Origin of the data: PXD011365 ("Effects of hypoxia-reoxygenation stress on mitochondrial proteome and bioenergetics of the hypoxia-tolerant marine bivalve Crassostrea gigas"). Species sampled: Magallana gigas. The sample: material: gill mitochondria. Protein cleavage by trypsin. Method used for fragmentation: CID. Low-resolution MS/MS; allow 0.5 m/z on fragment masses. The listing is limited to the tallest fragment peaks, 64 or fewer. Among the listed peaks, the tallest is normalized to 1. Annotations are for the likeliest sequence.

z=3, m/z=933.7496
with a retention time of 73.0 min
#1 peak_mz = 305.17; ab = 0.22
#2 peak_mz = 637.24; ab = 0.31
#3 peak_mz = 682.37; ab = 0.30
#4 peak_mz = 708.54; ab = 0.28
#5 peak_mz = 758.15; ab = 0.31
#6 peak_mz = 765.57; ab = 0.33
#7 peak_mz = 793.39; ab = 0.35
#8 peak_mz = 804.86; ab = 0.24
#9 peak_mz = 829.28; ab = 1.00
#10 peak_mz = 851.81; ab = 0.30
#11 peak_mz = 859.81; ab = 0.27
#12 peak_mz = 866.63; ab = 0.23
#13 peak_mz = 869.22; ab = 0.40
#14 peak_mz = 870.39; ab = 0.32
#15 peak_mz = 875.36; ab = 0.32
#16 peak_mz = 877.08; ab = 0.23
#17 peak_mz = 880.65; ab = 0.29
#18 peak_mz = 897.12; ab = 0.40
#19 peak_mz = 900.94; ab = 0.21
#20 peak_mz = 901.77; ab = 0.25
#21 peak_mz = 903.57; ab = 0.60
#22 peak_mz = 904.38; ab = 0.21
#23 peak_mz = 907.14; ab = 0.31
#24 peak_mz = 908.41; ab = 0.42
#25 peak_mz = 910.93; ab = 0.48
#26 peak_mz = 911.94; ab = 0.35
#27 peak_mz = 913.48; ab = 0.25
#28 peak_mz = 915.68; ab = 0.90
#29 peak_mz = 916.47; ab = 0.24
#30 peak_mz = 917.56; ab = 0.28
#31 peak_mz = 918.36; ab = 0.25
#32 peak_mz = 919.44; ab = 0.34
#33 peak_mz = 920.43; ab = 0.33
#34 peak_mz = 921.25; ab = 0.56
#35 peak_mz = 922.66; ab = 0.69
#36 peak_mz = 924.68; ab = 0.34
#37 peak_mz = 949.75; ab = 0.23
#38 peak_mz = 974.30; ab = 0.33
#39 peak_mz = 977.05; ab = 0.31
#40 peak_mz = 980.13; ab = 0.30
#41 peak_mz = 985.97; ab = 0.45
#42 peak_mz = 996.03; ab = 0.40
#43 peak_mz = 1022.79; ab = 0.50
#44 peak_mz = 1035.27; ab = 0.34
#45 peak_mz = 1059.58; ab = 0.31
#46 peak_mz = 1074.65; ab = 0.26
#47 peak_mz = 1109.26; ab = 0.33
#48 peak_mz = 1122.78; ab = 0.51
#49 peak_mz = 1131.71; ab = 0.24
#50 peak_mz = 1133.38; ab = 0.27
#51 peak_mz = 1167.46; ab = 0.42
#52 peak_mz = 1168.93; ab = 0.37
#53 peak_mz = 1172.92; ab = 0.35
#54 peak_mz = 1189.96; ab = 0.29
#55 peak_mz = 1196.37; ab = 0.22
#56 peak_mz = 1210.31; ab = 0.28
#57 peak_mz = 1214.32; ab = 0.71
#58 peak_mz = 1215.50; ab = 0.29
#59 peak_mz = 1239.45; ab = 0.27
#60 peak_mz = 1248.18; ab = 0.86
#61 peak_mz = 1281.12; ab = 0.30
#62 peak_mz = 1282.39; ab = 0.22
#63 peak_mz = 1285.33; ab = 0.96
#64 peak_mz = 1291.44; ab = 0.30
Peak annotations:
| m/z | ion |
|---|---|
| 305.17 | y3 |
| 682.37 | y6 |
| 758.15 | y13^2+ |
| 793.39 | y14^2+ |
| 829.28 | y7 |
| 875.36 | y15^2+ |
| 974.30 | y17^2+ |
| 980.13 | b8 |
| 985.97 | b17^2+ |
| 1059.58 | b18^2+ |
| 1074.65 | y19^2+ |
| 1133.38 | b19^2+ |
| 1196.37 | b10-H2O |
| 1214.32 | b10 |
| 1215.50 | b10 13C |
| 1248.18 | b21^2+ |
| 1282.39 | b22-H2O^2+ |
| 1285.33 | b11 or y22^2+ |
| 1291.44 | b22^2+ |
Best match: MVEYEEAQAYAEENSLLFM(ox)ETSAK [0.90]
Elemental formula: C121H183N27O45S2 | Precursor mass error: -1.2 ppm | Intensity explained: 34% | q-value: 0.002 | Source protein: small monomeric GTPase (CGI_10016941, K1R1Q8) | Residues: 142-165 | Organism: Magallana gigas | Neutral mass: 2798.227 Da | Residues the ladder does not order: M1-E5, E6-A7, E12-L17, E20-T21, A23-K24